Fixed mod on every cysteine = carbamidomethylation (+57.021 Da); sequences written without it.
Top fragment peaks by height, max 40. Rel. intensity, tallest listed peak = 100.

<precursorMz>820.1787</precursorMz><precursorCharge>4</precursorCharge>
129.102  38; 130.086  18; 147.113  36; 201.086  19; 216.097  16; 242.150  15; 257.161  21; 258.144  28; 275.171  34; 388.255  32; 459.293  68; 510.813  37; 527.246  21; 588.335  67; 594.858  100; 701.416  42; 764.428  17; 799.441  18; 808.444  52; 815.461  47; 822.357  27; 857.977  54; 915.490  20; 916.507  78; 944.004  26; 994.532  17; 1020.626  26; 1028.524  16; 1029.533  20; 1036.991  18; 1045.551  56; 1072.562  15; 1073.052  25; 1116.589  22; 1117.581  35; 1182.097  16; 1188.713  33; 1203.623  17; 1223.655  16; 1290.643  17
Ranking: {"KKPTPIQLNPAPDGSAVN[+0.9840]GTSSAETNLEALQK": "very high, 99%"}
Elemental formula: C140H233N39O51
Theoretical neutral mass: 3276.6838 Da
Precursor mass error: +0.6 ppm
Explained intensity: 91%
Bond coverage: 19 of 31
Ion assignments:
mz,ion
129.102,b_2++
130.086,y_1-NH3+
147.113,y_1+
201.086,AE internal
216.097,TN internal
242.150,IQ internal
257.161,y_2-H2O+
258.144,y_2-NH3+
275.171,y_2+
388.255,y_3+
459.293,y_4+
510.813,b_9++
527.246,PDGSAV internal
588.335,y_5+
594.858,b_11++
701.416,y_6+
799.441,b_16-H2O++
808.444,b_16++
815.461,y_7+
857.977,b_17++
915.490,b_18++
916.507,y_8+
944.004,b_19++
994.532,b_20++
1020.626,b_9+
1028.524,y_9-NH3+
1029.533,b_21-NH3++
1036.991,y_21-NH3++
1045.551,y_9+
1072.562,b_22-H2O++
1073.052,b_22-NH3++
1116.589,y_10+
1188.713,b_11+
1203.623,y_11+
1290.643,y_12+

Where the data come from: Sample source (organism): Homo sapiens. Digest: trypsin. MS/MS fragmentation: HCD.